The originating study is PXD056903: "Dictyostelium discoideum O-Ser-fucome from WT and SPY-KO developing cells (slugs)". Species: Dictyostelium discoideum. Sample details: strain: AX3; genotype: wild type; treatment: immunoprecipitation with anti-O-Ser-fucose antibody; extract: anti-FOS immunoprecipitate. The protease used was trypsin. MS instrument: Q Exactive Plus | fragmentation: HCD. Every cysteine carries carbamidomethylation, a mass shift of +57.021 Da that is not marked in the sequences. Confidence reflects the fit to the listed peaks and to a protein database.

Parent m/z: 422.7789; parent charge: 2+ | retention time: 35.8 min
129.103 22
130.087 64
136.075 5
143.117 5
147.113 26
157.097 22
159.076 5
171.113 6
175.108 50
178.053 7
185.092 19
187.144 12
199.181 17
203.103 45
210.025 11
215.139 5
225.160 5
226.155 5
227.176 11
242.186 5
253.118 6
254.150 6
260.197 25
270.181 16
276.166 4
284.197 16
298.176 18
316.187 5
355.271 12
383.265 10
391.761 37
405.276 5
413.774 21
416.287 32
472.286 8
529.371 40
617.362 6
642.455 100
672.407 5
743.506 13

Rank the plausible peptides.
TTLLGVLK, probability 0.99

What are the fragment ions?
y6 642.455 | y1-NH3 130.087 | a2 175.108 | b2 203.103 | y5 529.371 | y4 416.287 | y1 147.113 | y2 260.197 | internal GV 157.097 | y1-H2O 129.103 | precursor-H2O++ 413.774 | b2-H2O 185.092 | b3-H2O 298.176 | internal LL-CO 199.181 | internal LLG 284.197 | internal LGV 270.181 | y7 743.506 | internal TL-CO 187.144 | internal LL 227.176 | internal LLGV 383.265 | internal LG 171.113 | y2-H2O 242.186 | b3 316.187 | internal LG-CO 143.117 | internal TL 215.139

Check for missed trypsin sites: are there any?
There are none.